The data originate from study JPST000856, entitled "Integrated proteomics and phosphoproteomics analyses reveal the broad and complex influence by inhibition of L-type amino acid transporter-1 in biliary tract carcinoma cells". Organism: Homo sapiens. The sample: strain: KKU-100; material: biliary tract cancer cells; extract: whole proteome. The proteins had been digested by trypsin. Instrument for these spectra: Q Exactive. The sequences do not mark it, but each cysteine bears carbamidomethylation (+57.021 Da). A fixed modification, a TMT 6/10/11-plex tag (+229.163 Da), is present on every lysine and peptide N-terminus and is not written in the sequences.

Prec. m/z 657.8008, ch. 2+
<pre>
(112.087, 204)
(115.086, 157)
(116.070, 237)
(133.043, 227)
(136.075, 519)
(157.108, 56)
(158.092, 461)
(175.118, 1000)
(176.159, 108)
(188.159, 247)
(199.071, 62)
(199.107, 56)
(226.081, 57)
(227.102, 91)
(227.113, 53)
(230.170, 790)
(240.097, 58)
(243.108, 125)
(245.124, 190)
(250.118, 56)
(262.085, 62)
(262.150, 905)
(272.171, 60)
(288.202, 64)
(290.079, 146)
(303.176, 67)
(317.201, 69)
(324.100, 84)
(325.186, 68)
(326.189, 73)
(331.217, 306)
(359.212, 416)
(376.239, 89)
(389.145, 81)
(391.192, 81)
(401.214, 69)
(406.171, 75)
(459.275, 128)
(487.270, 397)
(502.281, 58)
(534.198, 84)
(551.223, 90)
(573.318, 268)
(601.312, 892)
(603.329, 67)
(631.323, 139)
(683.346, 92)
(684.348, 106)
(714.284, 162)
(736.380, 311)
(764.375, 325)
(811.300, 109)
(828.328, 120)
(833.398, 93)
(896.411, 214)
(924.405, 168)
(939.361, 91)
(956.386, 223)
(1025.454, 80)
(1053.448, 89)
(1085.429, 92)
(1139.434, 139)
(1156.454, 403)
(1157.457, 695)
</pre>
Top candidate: EQNYCESR (near certain)
Modified residues: only the fixed ones
Precursor error: -0.2 ppm
Intensity explained: 72%
Backbone bonds with an ion: 7 of 7
Protein: Golgi to ER traffic protein 4 homolog (GET4, Q7L5D6)
Location: 156-163
Stretches of unproven order: none
Identified fragments: 175.12 [y1], 262.15 [y2], 601.31 [b3], 230.17 [whole tag], 136.08 [immonium Y], 158.09 [y1-NH3], 359.21 [b1], 487.27 [b2], 764.38 [b4], 736.38 [a4], 331.22 [a1], 573.32 [a3], 133.04 [immonium C(cam)], 956.39 [y7], 896.41 [a5], 112.09 [immonium R-NH3], 245.12 [y2-NH3], 924.41 [b5], 714.28 [y5], 290.08 [int. CE], 459.28 [a2], 243.11 [int. QN], 828.33 [y6], 811.30 [y6-NH3], 939.36 [y7-NH3], 551.22 [y4], 1053.45 [b6], 534.20 [y4-NH3], 324.10 [int. YC], 391.19 [y3], 1025.45 [a6], 406.17 [int. QNY], 262.09 [int. CE-CO], 157.11 [y1-H2O]